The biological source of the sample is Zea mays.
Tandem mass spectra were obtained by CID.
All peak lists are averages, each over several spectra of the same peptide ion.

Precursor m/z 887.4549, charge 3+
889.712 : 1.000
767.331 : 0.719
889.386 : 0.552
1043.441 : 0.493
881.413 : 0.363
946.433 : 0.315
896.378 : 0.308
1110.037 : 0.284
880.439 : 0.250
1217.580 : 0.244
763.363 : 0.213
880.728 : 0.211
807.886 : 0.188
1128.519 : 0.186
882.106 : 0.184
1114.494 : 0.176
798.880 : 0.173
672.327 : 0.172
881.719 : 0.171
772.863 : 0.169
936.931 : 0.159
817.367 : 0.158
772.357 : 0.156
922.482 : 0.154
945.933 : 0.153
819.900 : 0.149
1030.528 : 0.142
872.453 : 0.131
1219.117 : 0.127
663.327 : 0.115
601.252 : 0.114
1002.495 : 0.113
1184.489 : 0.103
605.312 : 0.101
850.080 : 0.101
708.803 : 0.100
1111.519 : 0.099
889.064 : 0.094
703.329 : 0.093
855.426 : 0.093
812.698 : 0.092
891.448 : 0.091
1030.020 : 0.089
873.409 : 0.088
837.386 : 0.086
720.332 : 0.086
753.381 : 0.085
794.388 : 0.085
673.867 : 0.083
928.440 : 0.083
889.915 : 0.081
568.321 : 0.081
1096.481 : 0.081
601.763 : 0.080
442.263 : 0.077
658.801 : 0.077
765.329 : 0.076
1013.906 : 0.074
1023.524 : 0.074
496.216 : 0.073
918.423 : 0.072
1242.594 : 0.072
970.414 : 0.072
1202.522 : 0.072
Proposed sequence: LLSQC[+57.0215]SQTPHYPIIAAQFSVGQSK (strong, 90%)
Elemental formula: C118H186N32O36S
Matched intensity: 19%
Ion assignments: 442.26 = b4, 605.31 = y6, 763.36 = b13++, 817.37 = b7, 819.90 = b14++, 855.43 = b15++, 880.44 = y8, 918.42 = b8, 922.48 = y17++, 1030.02 = y19++, 1030.53 = y19++ M+1, 1110.04 = y20++, 1217.58 = y22++